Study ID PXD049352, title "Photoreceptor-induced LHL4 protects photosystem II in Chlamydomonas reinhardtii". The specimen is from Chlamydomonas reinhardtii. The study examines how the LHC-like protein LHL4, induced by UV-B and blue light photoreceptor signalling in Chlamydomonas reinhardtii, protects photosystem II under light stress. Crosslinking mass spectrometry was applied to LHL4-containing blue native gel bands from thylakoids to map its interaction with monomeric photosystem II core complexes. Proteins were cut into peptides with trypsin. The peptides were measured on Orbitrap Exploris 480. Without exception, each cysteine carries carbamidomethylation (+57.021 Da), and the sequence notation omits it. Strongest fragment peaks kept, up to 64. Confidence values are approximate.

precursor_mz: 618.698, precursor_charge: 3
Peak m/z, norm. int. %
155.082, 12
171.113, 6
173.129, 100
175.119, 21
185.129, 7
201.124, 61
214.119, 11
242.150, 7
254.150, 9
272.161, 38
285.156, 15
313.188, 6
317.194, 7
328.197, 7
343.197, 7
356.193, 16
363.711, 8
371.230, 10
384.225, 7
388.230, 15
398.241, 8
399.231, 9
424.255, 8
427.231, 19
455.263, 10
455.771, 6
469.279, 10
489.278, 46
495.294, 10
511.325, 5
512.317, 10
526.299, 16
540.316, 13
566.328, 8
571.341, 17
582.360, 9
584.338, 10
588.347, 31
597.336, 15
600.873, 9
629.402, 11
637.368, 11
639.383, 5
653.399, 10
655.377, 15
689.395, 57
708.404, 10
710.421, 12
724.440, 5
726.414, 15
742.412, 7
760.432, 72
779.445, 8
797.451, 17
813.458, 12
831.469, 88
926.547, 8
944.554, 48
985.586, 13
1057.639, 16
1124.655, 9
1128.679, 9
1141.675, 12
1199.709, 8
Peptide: TVAVAAAAAAILAATVTAAAR 0.99
PTMs: none
Molecular formula: C81H144N24O25
Matched intensity: 74%
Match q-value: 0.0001
Species: Chlamydomonas reinhardtii
Fragment matches: a2 (173.129), y9 (831.469), y8 (760.432), b2 (201.124), y7 (689.395), y10 (944.554), y5 (489.278), b3 (272.161), y6 (588.347), y1 (175.119), b10 (797.451), y11 (1057.639), b8 (655.377), b9 (726.414), y4 (388.230), int. AAAA (285.156), y9-H2O (813.458), int. AAA (214.119), b8-H2O (637.368), b7 (584.338), b4 (371.230), b9-H2O (708.404), b6-H2O (495.294), y12 (1128.679), b3-H2O (254.150), b10-H2O (779.445), b5-H2O (424.255), y13 (1199.709), b7-H2O (566.328), y10-H2O (926.547), int. AATV (343.197), int. AI (185.129), y3 (317.194), int. AVA (242.150), int. AVAA (313.188), int. VA (171.113)